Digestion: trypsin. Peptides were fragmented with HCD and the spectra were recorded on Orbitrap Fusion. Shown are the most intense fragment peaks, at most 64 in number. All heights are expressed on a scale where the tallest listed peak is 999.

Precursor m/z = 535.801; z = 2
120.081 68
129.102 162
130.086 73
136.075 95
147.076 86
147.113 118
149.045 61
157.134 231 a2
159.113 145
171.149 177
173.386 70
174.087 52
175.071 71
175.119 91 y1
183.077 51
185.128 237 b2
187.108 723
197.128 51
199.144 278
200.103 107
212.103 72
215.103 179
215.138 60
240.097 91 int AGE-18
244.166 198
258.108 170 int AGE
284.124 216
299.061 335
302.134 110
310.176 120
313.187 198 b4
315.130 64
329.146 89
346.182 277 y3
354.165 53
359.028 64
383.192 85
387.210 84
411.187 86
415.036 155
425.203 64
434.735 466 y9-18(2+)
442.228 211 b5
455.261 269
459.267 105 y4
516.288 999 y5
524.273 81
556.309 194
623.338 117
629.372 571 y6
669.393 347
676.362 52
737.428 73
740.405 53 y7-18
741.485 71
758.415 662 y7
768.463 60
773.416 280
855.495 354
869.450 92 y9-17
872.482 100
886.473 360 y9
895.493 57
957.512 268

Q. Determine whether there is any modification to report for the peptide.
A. No, nothing to report.

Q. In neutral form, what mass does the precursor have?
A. Take the m/z, subtract 1.00728, multiply what remains by 2, and you get 1069.587 Da.

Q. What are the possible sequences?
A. AIAGEIGLGNR
Match probability: 98%

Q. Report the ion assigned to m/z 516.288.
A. Assignment for m/z 516.288: y5, i.e. the last 5 residues (GLGNR), charge 1+.

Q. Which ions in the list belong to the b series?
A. b2, b4 and b5.